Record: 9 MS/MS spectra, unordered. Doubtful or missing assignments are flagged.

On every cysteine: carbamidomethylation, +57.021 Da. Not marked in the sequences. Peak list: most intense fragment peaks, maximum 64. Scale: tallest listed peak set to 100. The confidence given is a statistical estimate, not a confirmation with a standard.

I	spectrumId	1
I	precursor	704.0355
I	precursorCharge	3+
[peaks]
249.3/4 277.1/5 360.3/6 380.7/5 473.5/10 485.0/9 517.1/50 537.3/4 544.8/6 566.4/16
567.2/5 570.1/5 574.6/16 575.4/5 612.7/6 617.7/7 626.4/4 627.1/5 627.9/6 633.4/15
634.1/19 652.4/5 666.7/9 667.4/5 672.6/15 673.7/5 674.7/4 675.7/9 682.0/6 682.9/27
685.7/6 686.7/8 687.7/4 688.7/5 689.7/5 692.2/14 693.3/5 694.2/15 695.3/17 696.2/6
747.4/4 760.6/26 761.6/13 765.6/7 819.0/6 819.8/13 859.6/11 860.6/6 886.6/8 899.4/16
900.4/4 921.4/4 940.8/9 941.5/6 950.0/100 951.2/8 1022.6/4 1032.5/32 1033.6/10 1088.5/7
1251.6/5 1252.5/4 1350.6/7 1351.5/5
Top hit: IVTCGTDRNAYVWTLKGR (0.90)
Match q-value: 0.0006
Taxon: Mus musculus
Order taken from the database: V2-T3, G5-D7, R8-A10, K16-R18
What each peak is:
m/z 360.3: y3 +KGR
m/z 473.5: y4 +L
m/z 574.6: y5 +T
m/z 760.6: y6 +W
m/z 859.6: y7 +V
m/z 1022.6: y8 +Y
m/z 819.0: y14++
m/z 899.4: y15++ +C
m/z 666.7: y17+++ +VT
m/z 747.4: b7
m/z 1088.5: b10 +RNA
m/z 544.8: b10++
m/z 1251.6: b11 +Y
m/z 626.4: b11++
m/z 1350.6: b12 +V
m/z 675.7: b12++
m/z 819.8: b14++ +WT
m/z 886.6: b8-NH3
m/z 575.4: y5 M+1
m/z 761.6: y6 M+1
m/z 860.6: y7 M+1
m/z 1252.5: b11 M+1
m/z 1351.5: b12 M+1

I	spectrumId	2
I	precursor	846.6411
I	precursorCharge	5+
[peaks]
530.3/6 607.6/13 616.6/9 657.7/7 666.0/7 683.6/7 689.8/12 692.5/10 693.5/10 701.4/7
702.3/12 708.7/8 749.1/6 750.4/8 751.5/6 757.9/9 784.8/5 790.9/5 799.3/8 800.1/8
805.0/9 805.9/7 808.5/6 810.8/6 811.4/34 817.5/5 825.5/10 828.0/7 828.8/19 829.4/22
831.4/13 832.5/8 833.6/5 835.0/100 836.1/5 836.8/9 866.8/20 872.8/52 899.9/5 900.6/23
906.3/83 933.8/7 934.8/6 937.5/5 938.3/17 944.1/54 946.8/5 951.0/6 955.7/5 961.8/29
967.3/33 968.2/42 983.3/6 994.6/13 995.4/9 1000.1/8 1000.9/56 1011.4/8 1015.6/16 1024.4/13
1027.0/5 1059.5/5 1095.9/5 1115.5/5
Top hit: TAEEVKSTVNTAVALTLACFGTQREGNHKPGTDYLKPPK (0.90)
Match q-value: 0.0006
Taxon: Mus musculus
Order taken from the database: T1-N10, T11-A12, A14-A18, C19-K29, P30-K39
What each peak is:
m/z 1115.5: y10
m/z 967.3: y26+++
m/z 1059.5: b10
m/z 616.6: b12++ +TA
m/z 900.6: b18++
m/z 829.4: b8-NH3
m/z 757.9: b15++ or y20+++

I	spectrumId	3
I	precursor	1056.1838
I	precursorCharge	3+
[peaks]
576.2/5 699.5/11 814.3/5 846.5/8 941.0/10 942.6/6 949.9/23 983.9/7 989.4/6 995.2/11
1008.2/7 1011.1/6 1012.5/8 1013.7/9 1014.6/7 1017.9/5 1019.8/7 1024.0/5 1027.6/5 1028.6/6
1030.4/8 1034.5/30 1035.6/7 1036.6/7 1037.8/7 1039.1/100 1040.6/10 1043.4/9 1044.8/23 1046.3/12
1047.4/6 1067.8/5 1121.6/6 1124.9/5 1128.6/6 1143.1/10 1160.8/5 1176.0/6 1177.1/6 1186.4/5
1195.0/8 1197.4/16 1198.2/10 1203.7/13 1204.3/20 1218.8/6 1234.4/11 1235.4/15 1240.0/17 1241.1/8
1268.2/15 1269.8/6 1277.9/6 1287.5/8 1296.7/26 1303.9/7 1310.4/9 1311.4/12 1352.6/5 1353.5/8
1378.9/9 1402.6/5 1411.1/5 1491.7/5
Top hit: SPYDIGKSADLNVDSIISYWKDHGAASEK (0.90)
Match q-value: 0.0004
Taxon: Mus musculus
Order taken from the database: S1-P2, Y3-K7, S8-A9, L11-I17, S18-Y19, K21-D22, H23-K29
What each peak is:
m/z 699.5: y7
m/z 942.6: y9 +KD
m/z 1128.6: y10 +W
m/z 1378.9: y12 +SY
m/z 1124.9: y20++
m/z 1203.7: y22++ +SA
m/z 995.2: y27+++
m/z 1034.5: b10
m/z 1035.6: b10 M+1

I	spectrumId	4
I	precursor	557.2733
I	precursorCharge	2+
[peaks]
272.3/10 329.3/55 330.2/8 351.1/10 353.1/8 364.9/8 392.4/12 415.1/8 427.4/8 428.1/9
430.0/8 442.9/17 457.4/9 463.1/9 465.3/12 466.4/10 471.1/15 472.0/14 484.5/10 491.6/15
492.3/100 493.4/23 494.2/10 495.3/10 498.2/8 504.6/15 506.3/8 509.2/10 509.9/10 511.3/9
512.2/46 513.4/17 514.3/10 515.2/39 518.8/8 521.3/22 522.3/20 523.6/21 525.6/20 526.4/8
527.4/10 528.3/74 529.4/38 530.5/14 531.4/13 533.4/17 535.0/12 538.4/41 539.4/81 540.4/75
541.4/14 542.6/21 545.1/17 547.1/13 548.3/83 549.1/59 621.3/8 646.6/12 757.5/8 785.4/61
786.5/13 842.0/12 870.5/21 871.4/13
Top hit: SRSHTSEGPR (0.98)
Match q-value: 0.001
Taxon: Mus musculus
Order taken from the database: S1-R2, H4-T5, S6-E7, P9-R10
What each peak is:
m/z 272.3: y2 +PR
m/z 329.3: y3 +G
m/z 545.1: y5 +SE
m/z 392.4: y7++ +HT
m/z 870.5: y8 +S
m/z 785.4: b7
m/z 757.5: a7
m/z 548.3: p-H2O++
m/z 786.5: b7 M+1
m/z 871.4: y8 M+1

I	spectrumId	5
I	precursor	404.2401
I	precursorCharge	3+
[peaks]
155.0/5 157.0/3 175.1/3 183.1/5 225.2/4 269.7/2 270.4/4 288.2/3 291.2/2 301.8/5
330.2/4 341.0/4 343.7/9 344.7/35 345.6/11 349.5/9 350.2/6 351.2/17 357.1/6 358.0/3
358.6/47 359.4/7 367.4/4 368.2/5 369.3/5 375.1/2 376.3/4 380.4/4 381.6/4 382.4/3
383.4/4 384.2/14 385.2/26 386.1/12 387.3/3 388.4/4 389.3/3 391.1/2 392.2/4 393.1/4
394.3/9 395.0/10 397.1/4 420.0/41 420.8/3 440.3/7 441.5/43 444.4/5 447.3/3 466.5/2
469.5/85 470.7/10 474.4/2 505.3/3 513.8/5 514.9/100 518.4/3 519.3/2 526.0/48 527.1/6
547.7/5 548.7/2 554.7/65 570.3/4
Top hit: KYGFSLRAIR (0.55); else none of these (0.45)
What each peak is:
m/z 358.6: y6++

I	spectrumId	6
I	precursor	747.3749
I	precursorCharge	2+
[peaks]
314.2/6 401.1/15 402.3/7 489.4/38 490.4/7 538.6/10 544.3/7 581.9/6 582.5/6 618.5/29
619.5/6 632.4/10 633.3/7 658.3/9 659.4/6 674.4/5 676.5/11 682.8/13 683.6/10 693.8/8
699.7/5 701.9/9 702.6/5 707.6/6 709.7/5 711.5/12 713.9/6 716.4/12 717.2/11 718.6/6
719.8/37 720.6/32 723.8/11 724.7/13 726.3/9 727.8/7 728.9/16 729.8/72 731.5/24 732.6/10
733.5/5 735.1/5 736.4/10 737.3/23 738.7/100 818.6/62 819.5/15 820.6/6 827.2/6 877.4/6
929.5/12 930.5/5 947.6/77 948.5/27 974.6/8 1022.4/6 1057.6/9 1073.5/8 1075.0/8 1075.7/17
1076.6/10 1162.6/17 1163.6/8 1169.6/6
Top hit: [+42.0106]-STTSKESLESNLR (0.99)
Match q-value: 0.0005
Taxon: Mus musculus
Order taken from the database: S1-T2, S10-R13
What each peak is:
m/z 489.4: y4
m/z 618.5: y5 +E
m/z 731.5: y6 +L
m/z 818.6: y7 +S
m/z 947.6: y8 +E
m/z 1075.7: y9 +K
m/z 538.6: y9++
m/z 1162.6: y10 +S
m/z 581.9: y10++
m/z 632.4: y11++ +T
m/z 676.5: b6
m/z 314.2: b3-H2O
m/z 658.3: b6-H2O
m/z 738.7: p-H2O++
m/z 490.4: y4 M+1
m/z 619.5: y5 M+1
m/z 732.6: y6 M+1
m/z 819.5: y7 M+1
m/z 948.5: y8 M+1
m/z 1076.6: y9 M+1
m/z 1163.6: y10 M+1

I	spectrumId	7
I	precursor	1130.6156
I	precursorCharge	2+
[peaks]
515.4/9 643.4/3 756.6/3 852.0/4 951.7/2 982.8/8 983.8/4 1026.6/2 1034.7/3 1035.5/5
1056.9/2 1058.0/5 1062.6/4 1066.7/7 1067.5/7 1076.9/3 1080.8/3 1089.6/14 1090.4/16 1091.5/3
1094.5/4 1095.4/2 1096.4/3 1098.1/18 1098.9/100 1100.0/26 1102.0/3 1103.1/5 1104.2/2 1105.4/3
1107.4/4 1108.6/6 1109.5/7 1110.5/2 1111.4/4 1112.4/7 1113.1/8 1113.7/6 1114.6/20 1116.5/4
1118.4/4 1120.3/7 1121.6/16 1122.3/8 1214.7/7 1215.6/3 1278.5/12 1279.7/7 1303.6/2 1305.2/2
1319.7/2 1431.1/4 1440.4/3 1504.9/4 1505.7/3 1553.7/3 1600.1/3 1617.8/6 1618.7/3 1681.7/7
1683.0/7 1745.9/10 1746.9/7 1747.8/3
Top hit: RTM[+15.9949]TEVGGSVEDLILKGPITK (0.90)
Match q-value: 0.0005
Taxon: Mus musculus
Order taken from the database: R1-V10, E11-D12, G17-K21
What each peak is:
m/z 515.4: y5
m/z 643.4: y6 +K
m/z 756.6: y7 +L
m/z 982.8: y9 +LI
m/z 1034.7: b10
m/z 1278.5: b12 +ED
m/z 1504.9: b14 +LI
m/z 1617.8: b15 +L
m/z 1745.9: b16 +K
m/z 1080.8: y10-NH3
m/z 1121.6: p-H2O++
m/z 983.8: y9 M+1
m/z 1279.7: b12 M+1
m/z 1618.7: b15 M+1
m/z 1746.9: b16 M+1

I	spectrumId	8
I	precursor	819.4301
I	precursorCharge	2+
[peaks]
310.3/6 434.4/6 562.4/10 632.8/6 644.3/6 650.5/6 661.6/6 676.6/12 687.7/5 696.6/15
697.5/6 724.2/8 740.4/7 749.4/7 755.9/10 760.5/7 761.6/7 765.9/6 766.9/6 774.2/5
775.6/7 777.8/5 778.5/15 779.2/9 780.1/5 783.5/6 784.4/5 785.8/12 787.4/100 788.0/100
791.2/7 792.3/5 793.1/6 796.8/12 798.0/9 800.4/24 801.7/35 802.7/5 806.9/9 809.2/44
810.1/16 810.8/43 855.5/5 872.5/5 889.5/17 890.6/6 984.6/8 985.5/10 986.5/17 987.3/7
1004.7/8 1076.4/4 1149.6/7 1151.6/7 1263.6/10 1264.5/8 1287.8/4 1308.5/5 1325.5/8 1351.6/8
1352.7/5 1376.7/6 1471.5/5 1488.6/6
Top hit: GTKSLM[+15.9949]DEVVKATSR (0.99)
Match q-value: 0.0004
Taxon: Mus musculus
Order taken from the database: G1-T2, A12-T13, S14-R15
What each peak is:
m/z 434.4: y4
m/z 562.4: y5 +K
m/z 760.5: y7 +VV
m/z 889.5: y8 +E
m/z 1004.7: y9 +D
m/z 1151.6: y10 +M[+15.9949]
m/z 632.8: y11++ +L
m/z 1351.6: y12 +S
m/z 676.6: y12++
m/z 740.4: y13++ +K
m/z 749.4: b7
m/z 1076.4: b10 +EVV
m/z 1376.7: b13 +KAT
m/z 644.3: y6-NH3
m/z 872.5: y8-NH3
m/z 986.5: y9-H2O
m/z 810.8: p-H2O++
m/z 890.6: y8 M+1
m/z 987.3: y9-H2O M+1
m/z 1352.7: y12 M+1

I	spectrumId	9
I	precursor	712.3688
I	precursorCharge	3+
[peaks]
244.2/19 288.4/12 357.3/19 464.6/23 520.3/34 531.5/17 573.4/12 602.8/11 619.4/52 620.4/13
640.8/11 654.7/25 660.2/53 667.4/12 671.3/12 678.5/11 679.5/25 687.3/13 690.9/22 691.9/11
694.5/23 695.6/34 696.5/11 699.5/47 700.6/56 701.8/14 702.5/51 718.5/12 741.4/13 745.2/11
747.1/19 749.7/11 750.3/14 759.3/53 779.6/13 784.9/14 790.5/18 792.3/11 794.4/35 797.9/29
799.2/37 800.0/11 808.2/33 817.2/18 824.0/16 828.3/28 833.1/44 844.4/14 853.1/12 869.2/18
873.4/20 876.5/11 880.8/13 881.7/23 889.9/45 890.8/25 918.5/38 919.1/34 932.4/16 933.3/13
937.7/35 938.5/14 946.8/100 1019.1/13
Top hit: WISKDTLDEDDVVVYIPK (0.99)
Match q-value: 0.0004
Taxon: Mus musculus
Order taken from the database: W1-I2, S3-L7, D8-D10, P17-K18
What each peak is:
m/z 244.2: y2 +PK
m/z 357.3: y3 +I
m/z 520.3: y4 +Y
m/z 619.4: y5 +V
m/z 718.5: y6 +V
m/z 932.4: y8 +DV
m/z 918.5: y16++
m/z 844.4: b7
m/z 660.2: b11++
m/z 759.3: b13++ +VV
m/z 808.2: b14++ +V
m/z 889.9: b15++ +Y
m/z 946.8: b16++ +I
m/z 937.7: b16-H2O++
m/z 620.4: y5 M+1

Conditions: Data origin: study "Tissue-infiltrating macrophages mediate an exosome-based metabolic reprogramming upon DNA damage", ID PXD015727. Species sampled: Mus musculus. Peptides were generated by digestion with trypsin. The measurements were made on LTQ Orbitrap. Expect fragment mass errors of up to 0.5 m/z.